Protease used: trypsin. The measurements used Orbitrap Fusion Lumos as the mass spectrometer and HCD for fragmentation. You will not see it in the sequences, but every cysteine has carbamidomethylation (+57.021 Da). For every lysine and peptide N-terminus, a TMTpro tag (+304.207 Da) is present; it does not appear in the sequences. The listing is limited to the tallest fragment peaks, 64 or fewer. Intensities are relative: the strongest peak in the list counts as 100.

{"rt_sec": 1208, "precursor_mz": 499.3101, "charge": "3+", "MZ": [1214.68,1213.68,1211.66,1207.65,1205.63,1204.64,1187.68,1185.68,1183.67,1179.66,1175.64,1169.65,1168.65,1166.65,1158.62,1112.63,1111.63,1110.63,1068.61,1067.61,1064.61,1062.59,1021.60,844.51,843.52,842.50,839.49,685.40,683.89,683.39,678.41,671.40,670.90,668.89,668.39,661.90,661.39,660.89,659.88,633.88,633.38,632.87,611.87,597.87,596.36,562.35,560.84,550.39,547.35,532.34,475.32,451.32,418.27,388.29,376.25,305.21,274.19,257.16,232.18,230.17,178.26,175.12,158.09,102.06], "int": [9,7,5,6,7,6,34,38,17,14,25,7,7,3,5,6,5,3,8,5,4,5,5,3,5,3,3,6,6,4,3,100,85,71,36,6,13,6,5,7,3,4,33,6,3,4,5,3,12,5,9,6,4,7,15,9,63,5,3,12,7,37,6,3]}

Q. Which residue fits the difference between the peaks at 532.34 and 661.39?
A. The gap amounts to 129.05; the matching residue is glutamate (E) at residue mass 129.04.

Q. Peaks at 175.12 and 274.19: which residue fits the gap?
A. A residue mass of 99.07, that of valine (V), matches the observed gap of 99.07.

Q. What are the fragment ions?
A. [(175.12, "y1 +R"), (274.19, "y2 +V"), (418.27, "y4²⁺ +KE"), (1021.60, "y6 +GE"), (560.84, "y7²⁺ +V"), (376.25, "b1 +A"), (475.32, "b2 +V"), (532.34, "b3 +G"), (661.39, "b4 +E"), (547.35, "b5²⁺ +K"), (611.87, "b6²⁺ +E"), (158.09, "y1-NH3"), (257.16, "y2-NH3"), (102.06, "imm E"), (305.21, "whole tag")]

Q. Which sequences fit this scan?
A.
* AVGEKEVR | almost certain, 99%